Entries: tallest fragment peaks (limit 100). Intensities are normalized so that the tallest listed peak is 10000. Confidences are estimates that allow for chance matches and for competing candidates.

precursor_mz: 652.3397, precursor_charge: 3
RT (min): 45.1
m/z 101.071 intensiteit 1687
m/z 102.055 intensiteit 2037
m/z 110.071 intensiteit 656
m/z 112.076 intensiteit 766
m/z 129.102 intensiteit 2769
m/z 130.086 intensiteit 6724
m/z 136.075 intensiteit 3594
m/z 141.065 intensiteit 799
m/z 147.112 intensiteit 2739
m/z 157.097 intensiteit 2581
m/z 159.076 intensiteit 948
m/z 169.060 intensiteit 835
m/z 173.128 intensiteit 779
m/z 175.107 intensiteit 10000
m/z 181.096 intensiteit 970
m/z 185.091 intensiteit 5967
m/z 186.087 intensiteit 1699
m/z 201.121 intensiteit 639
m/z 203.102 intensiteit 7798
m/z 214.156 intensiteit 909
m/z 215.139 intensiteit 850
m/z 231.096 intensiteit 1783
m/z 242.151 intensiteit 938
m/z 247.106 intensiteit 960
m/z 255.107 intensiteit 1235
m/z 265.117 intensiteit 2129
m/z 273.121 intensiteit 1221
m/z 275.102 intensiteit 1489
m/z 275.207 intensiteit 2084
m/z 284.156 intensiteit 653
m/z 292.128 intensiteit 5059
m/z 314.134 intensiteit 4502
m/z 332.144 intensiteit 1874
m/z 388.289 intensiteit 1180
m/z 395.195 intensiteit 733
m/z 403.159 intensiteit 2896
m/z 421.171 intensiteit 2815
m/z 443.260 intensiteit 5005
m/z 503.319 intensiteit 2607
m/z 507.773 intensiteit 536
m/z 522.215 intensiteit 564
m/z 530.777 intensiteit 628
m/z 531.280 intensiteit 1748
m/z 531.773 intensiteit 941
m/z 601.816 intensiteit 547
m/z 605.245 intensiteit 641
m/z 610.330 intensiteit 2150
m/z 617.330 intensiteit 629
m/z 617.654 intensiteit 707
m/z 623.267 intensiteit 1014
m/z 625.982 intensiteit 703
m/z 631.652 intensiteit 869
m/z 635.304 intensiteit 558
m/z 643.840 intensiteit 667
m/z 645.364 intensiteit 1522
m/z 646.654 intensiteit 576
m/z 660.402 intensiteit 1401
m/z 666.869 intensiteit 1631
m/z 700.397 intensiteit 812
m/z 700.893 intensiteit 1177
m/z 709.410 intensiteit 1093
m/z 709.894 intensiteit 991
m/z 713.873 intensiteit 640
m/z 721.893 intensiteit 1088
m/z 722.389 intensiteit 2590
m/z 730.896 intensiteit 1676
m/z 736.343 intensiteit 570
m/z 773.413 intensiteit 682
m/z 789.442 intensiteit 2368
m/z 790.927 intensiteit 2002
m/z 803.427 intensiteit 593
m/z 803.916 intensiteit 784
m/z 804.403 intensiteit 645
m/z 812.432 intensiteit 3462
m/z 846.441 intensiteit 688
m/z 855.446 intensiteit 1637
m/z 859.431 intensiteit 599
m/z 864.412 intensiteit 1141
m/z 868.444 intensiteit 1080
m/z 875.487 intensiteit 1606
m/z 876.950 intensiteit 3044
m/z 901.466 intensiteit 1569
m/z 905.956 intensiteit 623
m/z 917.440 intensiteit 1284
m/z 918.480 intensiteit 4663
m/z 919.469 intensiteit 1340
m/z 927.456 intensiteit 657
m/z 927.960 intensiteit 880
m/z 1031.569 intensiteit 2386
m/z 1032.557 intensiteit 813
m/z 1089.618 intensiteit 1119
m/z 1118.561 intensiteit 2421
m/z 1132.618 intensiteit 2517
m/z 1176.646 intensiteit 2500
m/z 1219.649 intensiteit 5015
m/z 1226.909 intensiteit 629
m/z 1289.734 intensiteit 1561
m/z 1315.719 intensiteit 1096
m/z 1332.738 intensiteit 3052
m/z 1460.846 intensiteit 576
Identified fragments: y(1) at 147.112; y(2) at 275.207; y(3) at 388.289; y(4) at 503.319; y(5) at 660.402; y(6) at 789.442; y(7) at 918.480; y(8) at 1031.569; y(9) at 1132.618; y(10) at 1219.649; y(10)++ at 610.330; y(11) at 1332.738; y(11)++ at 666.869; y(12)++ at 730.896; y(13)++ at 812.432; y(14)++ at 876.950; b(2) at 203.102; b(3) at 332.144; b(5) at 623.267; b(6) at 736.343; y(1)-H2O at 129.102; y(1)-NH3 at 130.086; y(7)-NH3 at 901.466; y(8)-NH3++ at 507.773; y(10)-NH3++ at 601.816; y(11)-NH3 at 1315.719; y(12)-H2O++ at 721.893; y(12)-NH3++ at 722.389; y(13)-H2O++ at 803.427; y(13)-NH3++ at 803.916; y(14)-NH3++ at 868.444; b(2)-H2O at 185.091; b(3)-H2O at 314.134; a(2) at 175.107; p-NH3+++ at 646.654; internal LS-CO at 173.128; internal LS at 201.121; internal QL-CO at 214.156; internal TL at 215.139; internal TE at 231.096; internal QL at 242.151; internal R(cit)D at 273.121; internal YQ at 292.128; internal EYQ-H2O at 403.159; internal EYQ at 421.171; internal TEYQ at 522.215; imm Q at 101.071; imm E at 102.055; imm Y at 136.075
First choice: TTEYQLSTLEER(cit)DIKK 99%
Formula: C84H139N21O32
Backbone bonds with an ion: 14 of 15
Order not shown by the fragments: none

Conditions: Material from Homo sapiens was analysed. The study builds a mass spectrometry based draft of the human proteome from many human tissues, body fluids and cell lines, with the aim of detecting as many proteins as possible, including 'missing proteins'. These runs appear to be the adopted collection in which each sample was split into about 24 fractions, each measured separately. Digest: trypsin. The experiment used HCD for fragmentation.